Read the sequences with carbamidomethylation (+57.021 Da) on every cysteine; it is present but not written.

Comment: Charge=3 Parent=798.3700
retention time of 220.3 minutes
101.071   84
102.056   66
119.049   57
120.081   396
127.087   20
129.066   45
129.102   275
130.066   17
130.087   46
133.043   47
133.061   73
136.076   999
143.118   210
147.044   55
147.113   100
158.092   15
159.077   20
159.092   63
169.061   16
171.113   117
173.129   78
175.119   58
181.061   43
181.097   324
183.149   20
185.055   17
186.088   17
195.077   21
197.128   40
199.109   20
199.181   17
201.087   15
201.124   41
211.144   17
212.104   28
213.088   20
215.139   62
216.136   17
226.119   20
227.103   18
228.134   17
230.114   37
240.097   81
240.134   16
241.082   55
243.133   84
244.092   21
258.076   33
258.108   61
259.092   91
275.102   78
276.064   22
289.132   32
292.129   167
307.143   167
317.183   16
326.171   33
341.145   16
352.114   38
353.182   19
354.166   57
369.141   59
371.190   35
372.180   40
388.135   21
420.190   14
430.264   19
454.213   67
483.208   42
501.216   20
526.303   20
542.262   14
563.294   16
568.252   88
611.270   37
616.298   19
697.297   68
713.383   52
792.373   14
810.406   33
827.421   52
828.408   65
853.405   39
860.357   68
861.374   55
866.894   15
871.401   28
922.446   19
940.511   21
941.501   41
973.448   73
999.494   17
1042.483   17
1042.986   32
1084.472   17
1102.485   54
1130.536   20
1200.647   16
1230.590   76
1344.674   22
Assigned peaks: y1 at 147.11, y2 at 307.14, y3 at 454.21, y4 at 568.25, y5 at 697.30, y6 at 860.36, y7 at 973.45, y8 at 1102.49, y9 at 1230.59, y14^2+ at 922.45, b2 at 292.13, b3 at 420.19, y1-H2O at 129.10, y1-NH3 at 130.09, y2-H2O at 289.13, y8-H2O at 1084.47, y16-NH3^2+ at 1042.48, b2-NH3 at 275.10, parent-NH3^3+ at 792.37, int(EL-CO) at 215.14, int(QE-CO) at 230.11, int(QE-H2O) at 240.10, int(EE-H2O) at 241.08, int(EL) at 243.13, int(EN) at 244.09, int(QE) at 258.11, int(EE) at 259.09, int(QEL-H2O) at 353.18, int(ELE-H2O) at 354.17, int(QEL) at 371.19, int(ELE) at 372.18, int(EEE) at 388.14, int(ELEE) at 501.22, immonium Q at 101.07, immonium E at 102.06, immonium F at 120.08, immonium C(cam) at 133.04, immonium Y at 136.08, y16-NH3^2+ isotope at 1042.99
Best match: YQQELEEEIKELYENFCK isolated at M+1 (85%)
Modifications: only the fixed ones
Monoisotopic mass: 2391.0940 Da
Backbone bonds with an ion: 12 of 17
Taxon: Homo sapiens
Order not fixed by the main ion series: Y1-Q2, L5-I9

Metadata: The sample under study is from Homo sapiens. Sample conditions: material: peripheral blood mononuclear cells; treatment: inflammatory stimulation; extract: cytoplasmic protein fraction; method: Q Exactive, shotgun LC-MS/MS. The protein sample was treated with trypsin for digestion. The peptide ions were fragmented by HCD.